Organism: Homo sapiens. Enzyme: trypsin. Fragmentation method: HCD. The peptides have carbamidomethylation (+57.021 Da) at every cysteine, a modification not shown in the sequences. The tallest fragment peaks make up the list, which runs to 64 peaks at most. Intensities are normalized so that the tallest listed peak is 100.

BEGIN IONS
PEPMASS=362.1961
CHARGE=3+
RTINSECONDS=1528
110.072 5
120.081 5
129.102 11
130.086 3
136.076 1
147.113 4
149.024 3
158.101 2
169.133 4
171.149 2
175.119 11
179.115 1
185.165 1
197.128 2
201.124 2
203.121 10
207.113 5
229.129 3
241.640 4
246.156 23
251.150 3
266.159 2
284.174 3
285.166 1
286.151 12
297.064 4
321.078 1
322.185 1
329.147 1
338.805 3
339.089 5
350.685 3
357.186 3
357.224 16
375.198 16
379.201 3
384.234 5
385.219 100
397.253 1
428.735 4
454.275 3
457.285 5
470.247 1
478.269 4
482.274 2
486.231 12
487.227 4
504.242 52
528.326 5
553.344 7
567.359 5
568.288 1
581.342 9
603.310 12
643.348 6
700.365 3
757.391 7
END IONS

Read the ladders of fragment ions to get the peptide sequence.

Precursor record: m/z 362.1961 | charge 3+ | neutral mass 1083.566 Da.

y series, read from the C-terminus, starting from water plus a proton (19.018):
y1 175.119: +156.101 = R
y2 246.156: +71.037 = A
y3 375.198: +129.042 = E
y4 504.242: +129.044 = E
y5 603.310: +99.068 = V
y6 700.365: +97.055 = P
Delta (MH+ - last y): 384.21 = an unassigned stretch

Stepping through the b ions from the N-terminus, beginning from a proton (1.007):
b2 286.151: +285.144 = a gap consistent with E + R, or V + W
b3 385.219: +99.068 = V
b4 482.274: +97.055 = P
b5 581.342: +99.068 = V

These singly charged ions give only part of the sequence: (285.144 Da)VPVEEAR.

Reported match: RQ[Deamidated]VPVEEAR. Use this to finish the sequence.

The gap of 285.144 is RQ[Deamidated], calculated 285.144.
Calculated mass 1083.567 Da; observed 1083.566 Da.

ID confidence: 99%
Interpreted peaks:
y1: 175.119
y2: 246.156
y3: 375.198
y4: 504.242
y5: 603.310
y6: 700.365
y6^2+: 350.685
b2: 286.151
b3: 385.219
b4: 482.274
b4^2+: 241.640
b5: 581.342
y2-NH3: 229.129
y3-H2O: 357.186
y4-H2O: 486.231
a3: 357.224
a4: 454.275
a5: 553.344
int VP-CO: 169.133
int VP: 197.128